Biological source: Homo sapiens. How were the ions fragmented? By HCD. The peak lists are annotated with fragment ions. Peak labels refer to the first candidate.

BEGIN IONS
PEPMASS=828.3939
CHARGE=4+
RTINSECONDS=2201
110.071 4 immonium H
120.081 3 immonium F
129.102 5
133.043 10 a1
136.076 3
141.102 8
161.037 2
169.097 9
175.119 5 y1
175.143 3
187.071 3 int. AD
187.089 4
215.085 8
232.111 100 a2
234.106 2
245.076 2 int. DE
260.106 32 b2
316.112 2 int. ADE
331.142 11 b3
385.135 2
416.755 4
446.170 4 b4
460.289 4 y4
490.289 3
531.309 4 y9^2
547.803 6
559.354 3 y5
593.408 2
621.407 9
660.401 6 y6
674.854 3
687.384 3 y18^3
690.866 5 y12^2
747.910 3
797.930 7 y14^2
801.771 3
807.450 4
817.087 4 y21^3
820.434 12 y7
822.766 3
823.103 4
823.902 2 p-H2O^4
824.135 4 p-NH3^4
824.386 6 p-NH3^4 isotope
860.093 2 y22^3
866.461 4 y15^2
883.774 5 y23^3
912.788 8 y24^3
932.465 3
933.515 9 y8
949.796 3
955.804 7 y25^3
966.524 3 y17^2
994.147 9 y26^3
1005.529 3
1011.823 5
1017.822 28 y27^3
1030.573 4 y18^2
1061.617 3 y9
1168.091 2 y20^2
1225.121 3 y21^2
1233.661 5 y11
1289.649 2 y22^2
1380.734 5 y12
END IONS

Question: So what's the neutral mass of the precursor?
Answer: Take the m/z, subtract 1.00728, multiply what remains by 4, and you get 3309.546 Da.

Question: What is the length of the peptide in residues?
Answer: The peptide has 29 residues.

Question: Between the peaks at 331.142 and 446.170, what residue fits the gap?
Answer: A residue mass of 115.027, that of aspartate (D), matches the observed gap of 115.028.

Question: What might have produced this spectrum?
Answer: C[Carbamidomethyl]VADESAENC[Carbamidomethyl]DKSLHTLFGDKLC[Carbamidomethyl]TVATLR
Match confidence: 99%

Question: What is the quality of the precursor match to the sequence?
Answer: With a calculated m/z of 828.3930, the error comes to +1.1 ppm.

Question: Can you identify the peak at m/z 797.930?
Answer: You are looking at y14^2 at m/z 797.930, which corresponds to the last 14 residues (TLFGDKLCTVATLR), charge 2+.

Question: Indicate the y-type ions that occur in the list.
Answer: y1, y4, y5, y6, y7, y8, y9, y11, y12, y14, y15, y17, y18, y20, y21, y22, y23, y24, y25, y26 and y27.